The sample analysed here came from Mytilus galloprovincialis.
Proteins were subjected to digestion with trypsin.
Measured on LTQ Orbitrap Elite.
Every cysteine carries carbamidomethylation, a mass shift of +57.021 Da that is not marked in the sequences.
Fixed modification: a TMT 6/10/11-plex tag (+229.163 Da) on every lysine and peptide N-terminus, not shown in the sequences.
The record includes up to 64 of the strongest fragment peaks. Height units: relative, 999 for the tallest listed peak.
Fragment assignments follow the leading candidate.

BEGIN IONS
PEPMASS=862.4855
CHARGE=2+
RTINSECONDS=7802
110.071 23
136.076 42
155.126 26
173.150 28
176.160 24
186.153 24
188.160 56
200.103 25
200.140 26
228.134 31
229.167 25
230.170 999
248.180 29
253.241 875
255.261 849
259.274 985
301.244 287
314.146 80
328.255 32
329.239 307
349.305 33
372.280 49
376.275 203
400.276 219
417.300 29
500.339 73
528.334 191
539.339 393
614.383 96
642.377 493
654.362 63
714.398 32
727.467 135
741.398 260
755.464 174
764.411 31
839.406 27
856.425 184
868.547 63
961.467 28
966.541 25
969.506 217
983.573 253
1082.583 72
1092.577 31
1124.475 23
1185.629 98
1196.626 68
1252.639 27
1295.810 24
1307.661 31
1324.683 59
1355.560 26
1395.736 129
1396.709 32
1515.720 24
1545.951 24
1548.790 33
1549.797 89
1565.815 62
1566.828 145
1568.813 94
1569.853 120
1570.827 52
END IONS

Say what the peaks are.
376.275 -> y1 +K; 539.339 -> y2 +Y; 654.362 -> y3 +D; 741.398 -> y4 +S; 856.425 -> y5 +D; 969.506 -> y6 +L; 1082.583 -> y7 +I; 1196.626 -> y8 +N; 1324.683 -> y9 +Q; 1395.736 -> y10 +A; 329.239 -> b1 +V; 400.276 -> b2 +A; 528.334 -> b3 +Q; 642.377 -> b4 +N; 755.464 -> b5 +I; 868.547 -> b6 +L; 983.573 -> b7 +D; 1185.629 -> b9 +SD; 839.406 -> y5-NH3; 1307.661 -> y9-NH3; 966.541 -> b7-NH3; 301.244 -> a1; 372.280 -> a2; 500.339 -> a3; 614.383 -> a4; 727.467 -> a5; 200.103 -> internal AQ; 200.140 -> internal NI-CO; 228.134 -> internal NI; 314.146 -> internal AQN; 136.076 -> Imm-Y; 230.170 -> cleaved tag

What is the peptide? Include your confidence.
VAQNILDSDYK
Probability: 0.99
Competing matches: none found

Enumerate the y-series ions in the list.
y1, y2, y3, y4, y5, y6, y7, y8, y9 and y10.

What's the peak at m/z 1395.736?
Assignment for m/z 1395.736: y10, i.e. the last 10 residues (AQNILDSDYK), charge 1+.